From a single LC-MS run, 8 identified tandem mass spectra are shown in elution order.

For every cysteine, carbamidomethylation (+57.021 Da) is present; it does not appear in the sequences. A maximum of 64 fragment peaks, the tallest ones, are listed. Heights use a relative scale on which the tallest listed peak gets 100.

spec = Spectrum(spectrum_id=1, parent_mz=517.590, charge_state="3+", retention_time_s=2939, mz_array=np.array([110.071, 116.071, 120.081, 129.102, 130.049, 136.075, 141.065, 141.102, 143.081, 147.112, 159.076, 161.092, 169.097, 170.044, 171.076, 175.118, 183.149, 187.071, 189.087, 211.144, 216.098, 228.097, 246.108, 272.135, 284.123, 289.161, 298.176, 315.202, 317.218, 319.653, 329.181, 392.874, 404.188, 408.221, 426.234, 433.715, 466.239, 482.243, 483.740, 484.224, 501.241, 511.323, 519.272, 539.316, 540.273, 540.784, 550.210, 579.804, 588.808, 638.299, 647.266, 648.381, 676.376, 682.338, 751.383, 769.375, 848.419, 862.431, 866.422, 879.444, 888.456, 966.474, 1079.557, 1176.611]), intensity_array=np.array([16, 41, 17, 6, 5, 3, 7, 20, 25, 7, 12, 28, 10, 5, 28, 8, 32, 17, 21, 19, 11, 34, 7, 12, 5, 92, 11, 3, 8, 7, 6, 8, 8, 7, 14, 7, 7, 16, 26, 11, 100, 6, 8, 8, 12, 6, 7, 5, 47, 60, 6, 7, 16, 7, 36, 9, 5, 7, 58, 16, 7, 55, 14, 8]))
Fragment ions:
| m/z | ion |
|---|---|
| 175.118 | y1 +R |
| 289.161 | y2 +N |
| 404.188 | y3 +D |
| 501.241 | y4 +P |
| 638.299 | y5 +H |
| 319.653 | y5²⁺ |
| 751.383 | y6 +L |
| 879.444 | y7 +Q |
| 966.474 | y8 +S |
| 483.740 | y8²⁺ |
| 1079.557 | y9 +L |
| 1176.611 | y10 +P |
| 588.808 | y10²⁺ |
| 189.087 | b2 +ST |
| 246.108 | b3 +G |
| 272.135 | y2-NH3 |
| 579.804 | y10-H2O²⁺ |
| 171.076 | b2-H2O |
| 228.097 | b3-H2O |
| 161.092 | a2 |
| 141.065 | int. TG-H2O |
| 159.076 | int. TG |
| 183.149 | int. PL-CO |
| 187.071 | int. GE |
| 211.144 | int. PL |
| 216.098 | int. SQ |
| 284.123 | int. GEP |
| 298.176 | int. PLS |
| 329.181 | int. LSQ |
| 426.234 | int. PLSQ |
| 466.239 | int. SQLH |
| 539.316 | int. PLSQL |
| 676.376 | int. PLSQLH |
| 110.071 | H immonium |
Best match: STGEPLSQLHPDNR
Reliability: 99%
Lower-ranked matches: nothing close
Formula: C64H103N21O24
Explained intensity: 70%

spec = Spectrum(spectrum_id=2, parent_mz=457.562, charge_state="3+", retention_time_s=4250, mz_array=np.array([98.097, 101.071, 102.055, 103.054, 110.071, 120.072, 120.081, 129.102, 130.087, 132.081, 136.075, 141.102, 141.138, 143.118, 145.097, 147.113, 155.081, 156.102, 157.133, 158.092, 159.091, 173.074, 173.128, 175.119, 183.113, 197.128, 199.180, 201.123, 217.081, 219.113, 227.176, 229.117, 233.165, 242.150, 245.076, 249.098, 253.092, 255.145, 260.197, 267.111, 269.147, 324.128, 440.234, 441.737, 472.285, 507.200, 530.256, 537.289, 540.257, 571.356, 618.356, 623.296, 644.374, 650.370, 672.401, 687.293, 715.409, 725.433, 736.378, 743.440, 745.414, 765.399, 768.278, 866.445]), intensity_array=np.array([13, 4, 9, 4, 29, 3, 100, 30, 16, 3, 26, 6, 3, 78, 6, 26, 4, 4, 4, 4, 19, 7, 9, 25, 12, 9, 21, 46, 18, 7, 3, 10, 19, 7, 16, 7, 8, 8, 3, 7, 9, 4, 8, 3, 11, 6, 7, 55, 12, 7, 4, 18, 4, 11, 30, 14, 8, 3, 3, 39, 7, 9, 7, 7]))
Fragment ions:
| m/z | ion |
|---|---|
| 175.119 | y1 +R |
| 440.234 | y4 +GHA |
| 537.289 | y5 +P |
| 269.147 | y5²⁺ |
| 650.370 | y6 +L |
| 765.399 | y7 +D |
| 866.445 | y8 +T |
| 158.092 | y1-NH3 |
| 233.165 | a2 |
| 102.055 | E immonium |
| 110.071 | H immonium |
| 120.081 | F immonium |
Best match: FLDETDLPGHAR
Reliability: 99%
Lower-ranked matches: nothing close
Formula: C60H91N17O20
Explained intensity: 31%

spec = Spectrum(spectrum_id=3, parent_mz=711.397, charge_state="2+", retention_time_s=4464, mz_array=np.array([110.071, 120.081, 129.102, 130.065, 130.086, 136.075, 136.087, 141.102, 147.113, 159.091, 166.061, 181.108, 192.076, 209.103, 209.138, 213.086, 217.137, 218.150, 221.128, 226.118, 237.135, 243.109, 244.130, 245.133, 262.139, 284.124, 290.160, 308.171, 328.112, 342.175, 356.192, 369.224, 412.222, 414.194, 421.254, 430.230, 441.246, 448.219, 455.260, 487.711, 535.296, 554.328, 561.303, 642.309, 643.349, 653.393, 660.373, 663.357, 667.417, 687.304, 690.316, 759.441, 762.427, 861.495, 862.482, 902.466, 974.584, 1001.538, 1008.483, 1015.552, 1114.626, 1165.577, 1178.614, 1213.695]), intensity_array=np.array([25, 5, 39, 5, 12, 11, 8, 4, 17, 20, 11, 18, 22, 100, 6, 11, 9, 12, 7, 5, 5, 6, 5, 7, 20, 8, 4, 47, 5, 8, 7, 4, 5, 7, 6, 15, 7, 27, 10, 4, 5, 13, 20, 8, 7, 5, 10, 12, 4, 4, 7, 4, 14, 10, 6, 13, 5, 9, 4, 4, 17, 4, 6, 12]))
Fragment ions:
| m/z | ion |
|---|---|
| 147.113 | y1 +K |
| 762.427 | y6 |
| 861.495 | y7 +V |
| 974.584 | y8 +L |
| 448.219 | b4 |
| 561.303 | b5 +L |
| 660.373 | b6 +V |
| 902.466 | b8 +QN |
| 1015.552 | b9 +I |
| 129.102 | y1-H2O |
| 130.086 | y1-NH3 |
| 643.349 | b6-NH3 |
| 136.075 | Y immonium |
Best match: KMTSLVQNIPYK
Reliability: 99%
Lower-ranked matches: nothing close
Formula: C64H108N16O18S
Explained intensity: 25%

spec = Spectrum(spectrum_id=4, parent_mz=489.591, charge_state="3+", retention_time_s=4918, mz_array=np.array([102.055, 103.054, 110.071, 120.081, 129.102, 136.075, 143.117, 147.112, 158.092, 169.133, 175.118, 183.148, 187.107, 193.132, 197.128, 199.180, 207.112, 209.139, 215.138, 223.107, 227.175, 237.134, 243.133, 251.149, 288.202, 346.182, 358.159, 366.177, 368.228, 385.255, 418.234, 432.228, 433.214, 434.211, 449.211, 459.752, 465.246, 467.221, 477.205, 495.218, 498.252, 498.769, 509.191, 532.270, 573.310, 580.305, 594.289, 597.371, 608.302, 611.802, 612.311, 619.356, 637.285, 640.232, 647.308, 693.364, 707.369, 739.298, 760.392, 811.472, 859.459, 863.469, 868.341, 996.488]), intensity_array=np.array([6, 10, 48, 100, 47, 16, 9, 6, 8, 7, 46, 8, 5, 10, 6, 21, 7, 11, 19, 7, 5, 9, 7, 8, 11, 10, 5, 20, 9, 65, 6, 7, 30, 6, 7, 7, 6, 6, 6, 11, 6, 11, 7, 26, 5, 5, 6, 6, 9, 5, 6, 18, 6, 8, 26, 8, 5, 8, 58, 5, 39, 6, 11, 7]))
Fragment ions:
| m/z | ion |
|---|---|
| 175.118 | y1 +R |
| 346.182 | y3 +GN |
| 433.214 | y4 +S |
| 647.308 | y6 +DV |
| 760.392 | y7 +L |
| 859.459 | y8 +V |
| 243.133 | b2 +LE |
| 358.159 | b3 +D |
| 608.302 | b5 +LH |
| 707.369 | b6 +V |
| 158.092 | y1-NH3 |
| 215.138 | a2 |
| 580.305 | a5 |
| 366.177 | int. DLH |
| 465.246 | int. DLHV |
| 495.218 | int. EDLH |
| 102.055 | E immonium |
| 110.071 | H immonium |
Best match: LEDLHVLDVSGNR
Reliability: 99%
Lower-ranked matches: nothing close
Formula: C62H103N19O22
Explained intensity: 38%

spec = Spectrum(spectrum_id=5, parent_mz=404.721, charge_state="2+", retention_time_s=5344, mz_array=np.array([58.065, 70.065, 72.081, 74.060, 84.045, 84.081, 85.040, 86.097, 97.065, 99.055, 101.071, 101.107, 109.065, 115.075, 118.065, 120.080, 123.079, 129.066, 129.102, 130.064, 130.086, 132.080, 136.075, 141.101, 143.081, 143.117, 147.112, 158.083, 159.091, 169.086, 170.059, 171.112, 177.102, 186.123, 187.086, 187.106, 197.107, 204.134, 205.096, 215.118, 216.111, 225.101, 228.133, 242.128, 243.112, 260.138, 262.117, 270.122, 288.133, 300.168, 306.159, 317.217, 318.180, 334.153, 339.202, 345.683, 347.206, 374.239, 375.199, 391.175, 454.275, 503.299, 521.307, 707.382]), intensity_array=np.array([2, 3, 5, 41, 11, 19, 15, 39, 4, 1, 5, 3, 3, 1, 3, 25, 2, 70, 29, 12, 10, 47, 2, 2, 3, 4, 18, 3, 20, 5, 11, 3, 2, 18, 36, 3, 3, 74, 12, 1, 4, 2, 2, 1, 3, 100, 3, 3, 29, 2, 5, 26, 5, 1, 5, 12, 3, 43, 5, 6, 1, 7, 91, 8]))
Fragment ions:
| m/z | ion |
|---|---|
| 147.112 | y1 +K |
| 204.134 | y2 +G |
| 317.217 | y3 +L |
| 374.239 | y4 +G |
| 521.307 | y5 +F |
| 707.382 | y6 +W |
| 288.133 | b2 +TW |
| 129.102 | y1-H2O |
| 130.086 | y1-NH3 |
| 186.123 | y2-H2O |
| 187.106 | y2-NH3 |
| 345.683 | y6-NH3²⁺ |
| 270.122 | b2-H2O |
| 74.060 | a1 |
| 260.138 | a2 |
| 143.117 | int. GL-CO |
| 171.112 | int. GL |
| 177.102 | int. FG-CO |
| 205.096 | int. FG |
| 228.133 | int. GLG |
| 306.159 | int. WF-CO |
| 318.180 | int. FGL |
| 334.153 | int. WF |
| 375.199 | int. FGLG |
| 391.175 | int. WFG |
| 84.081 | K-NH3 immonium |
| 86.097 | L/I immonium |
| 101.107 | K immonium |
| 120.080 | F immonium |
| 159.091 | W immonium |
Best match: TWFGLGK
Reliability: 99%
Lower-ranked matches: nothing close
Formula: C40H57N9O9
Explained intensity: 70%

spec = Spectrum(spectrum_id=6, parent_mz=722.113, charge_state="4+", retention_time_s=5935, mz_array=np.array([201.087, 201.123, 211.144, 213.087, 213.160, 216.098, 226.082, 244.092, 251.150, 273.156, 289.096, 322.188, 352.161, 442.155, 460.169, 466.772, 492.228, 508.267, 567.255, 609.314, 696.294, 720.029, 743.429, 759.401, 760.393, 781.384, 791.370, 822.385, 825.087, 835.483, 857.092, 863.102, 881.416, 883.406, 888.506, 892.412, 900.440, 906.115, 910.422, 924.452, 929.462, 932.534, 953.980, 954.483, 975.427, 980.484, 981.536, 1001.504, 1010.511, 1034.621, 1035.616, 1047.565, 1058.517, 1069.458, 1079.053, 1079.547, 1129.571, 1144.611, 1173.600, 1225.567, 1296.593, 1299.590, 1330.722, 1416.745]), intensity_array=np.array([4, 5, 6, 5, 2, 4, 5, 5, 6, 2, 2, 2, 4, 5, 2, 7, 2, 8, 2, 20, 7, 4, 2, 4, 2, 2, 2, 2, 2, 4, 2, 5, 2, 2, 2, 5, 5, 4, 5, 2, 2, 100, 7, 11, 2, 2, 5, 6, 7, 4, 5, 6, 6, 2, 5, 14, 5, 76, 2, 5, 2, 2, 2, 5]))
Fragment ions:
| m/z | ion |
|---|---|
| 322.188 | y2 +FR |
| 508.267 | y3 +W |
| 609.314 | y4 +T |
| 835.483 | y6 +II |
| 932.534 | y7 +P |
| 466.772 | y7²⁺ |
| 1047.565 | y8 +D |
| 1144.611 | y9 +P |
| 1416.745 | y12 +SGK |
| 759.401 | y13²⁺ +T |
| 953.980 | y16²⁺ +TCQ |
| 1010.511 | y17²⁺ +L |
| 1079.053 | y18²⁺ +H |
| 929.462 | y24³⁺ |
| 1001.504 | y17-H2O²⁺ |
| 201.087 | int. AE |
| 211.144 | int. PI |
| 213.087 | int. PD |
| 216.098 | int. NT |
| 226.082 | int. EN-H2O |
| 244.092 | int. EN |
| 251.150 | int. HL |
| 273.156 | int. SGK |
| 289.096 | int. CQ |
| 352.161 | int. DVH |
| 460.169 | int. ENTD |
| 954.483 | y16²⁺ iso1 |
Best match: VAENTDVHLTCQTSGKPDPIITWFR
Reliability: 99%
Lower-ranked matches: nothing close
Formula: C127H197N35O40S
Explained intensity: 70%

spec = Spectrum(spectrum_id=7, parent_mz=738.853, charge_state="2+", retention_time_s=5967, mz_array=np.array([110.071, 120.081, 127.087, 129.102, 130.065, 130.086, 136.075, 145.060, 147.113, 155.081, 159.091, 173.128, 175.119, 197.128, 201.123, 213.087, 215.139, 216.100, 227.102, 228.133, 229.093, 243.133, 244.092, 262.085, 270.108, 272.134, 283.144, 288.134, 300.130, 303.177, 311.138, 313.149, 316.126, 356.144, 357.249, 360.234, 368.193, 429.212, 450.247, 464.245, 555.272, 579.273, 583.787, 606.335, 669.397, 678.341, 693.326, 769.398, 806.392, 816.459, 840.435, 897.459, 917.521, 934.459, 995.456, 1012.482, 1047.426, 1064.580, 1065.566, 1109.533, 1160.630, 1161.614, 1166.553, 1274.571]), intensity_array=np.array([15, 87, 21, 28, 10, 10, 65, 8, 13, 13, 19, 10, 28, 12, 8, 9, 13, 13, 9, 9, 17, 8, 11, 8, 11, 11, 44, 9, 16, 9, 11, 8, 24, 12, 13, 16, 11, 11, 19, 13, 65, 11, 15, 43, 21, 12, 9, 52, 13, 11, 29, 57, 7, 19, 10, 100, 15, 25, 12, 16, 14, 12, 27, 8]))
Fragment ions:
| m/z | ion |
|---|---|
| 175.119 | y1 +R |
| 303.177 | y3 +AG |
| 450.247 | y4 +F |
| 606.335 | y6 +GV |
| 769.398 | y7 +Y |
| 840.435 | y8 +A |
| 897.459 | y9 +G |
| 1012.482 | y10 +D |
| 1109.533 | y11 +P |
| 555.272 | y11²⁺ |
| 1166.553 | y12 +G |
| 583.787 | y12²⁺ |
| 311.138 | b2 +FY |
| 995.456 | y10-NH3 |
| 283.144 | a2 |
| 127.087 | int. GP-CO |
| 155.081 | int. GP |
| 213.087 | int. PD |
| 244.092 | int. DGA |
| 270.108 | int. GPD |
| 120.081 | F immonium |
| 136.075 | Y immonium |
Best match: FYGPDGAYGVFAGR
Reliability: 90%
Lower-ranked matches: nothing close
Formula: C70H93N17O19
Explained intensity: 58%
Likely interfering peptide: GGNAIFTFPNTPIK (2+), giving y1 147.113, b3 229.093, b4 300.130, y3 357.249, y7 816.459, y9 1064.580

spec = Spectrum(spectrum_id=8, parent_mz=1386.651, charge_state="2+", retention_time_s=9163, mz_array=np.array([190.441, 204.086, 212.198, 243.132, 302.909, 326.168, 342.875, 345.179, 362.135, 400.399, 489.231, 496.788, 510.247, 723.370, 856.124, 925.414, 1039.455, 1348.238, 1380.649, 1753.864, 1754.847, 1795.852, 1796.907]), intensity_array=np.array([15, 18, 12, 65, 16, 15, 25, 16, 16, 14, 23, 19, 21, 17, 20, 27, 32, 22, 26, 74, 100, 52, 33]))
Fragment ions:
| m/z | ion |
|---|---|
| 510.247 | y4 |
| 925.414 | y8 |
| 1039.455 | y9 +N |
| 1380.649 | y12 +DLL |
| 1753.864 | y15 +PLY |
| 243.132 | b2 +IE |
| 345.179 | y3-H2O |
| 489.231 | int. PLYD |
Best match: IEYSTYDFPLYDLLNSNDVFESK
Reliability: 90%
Lower-ranked matches: nothing close
Formula: C128H182N26O43
Explained intensity: 42%

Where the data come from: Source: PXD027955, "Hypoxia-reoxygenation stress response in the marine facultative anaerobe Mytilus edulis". The sample was prepared from Mytilus edulis. The sample: material: digestive gland mitochondria; extract: phosphoprotein enrichment; treatment: hypoxia-reoxygenation (10 min anoxia, 15 min reoxygenation). The digesting enzyme was trypsin. Data were collected on Q Exactive.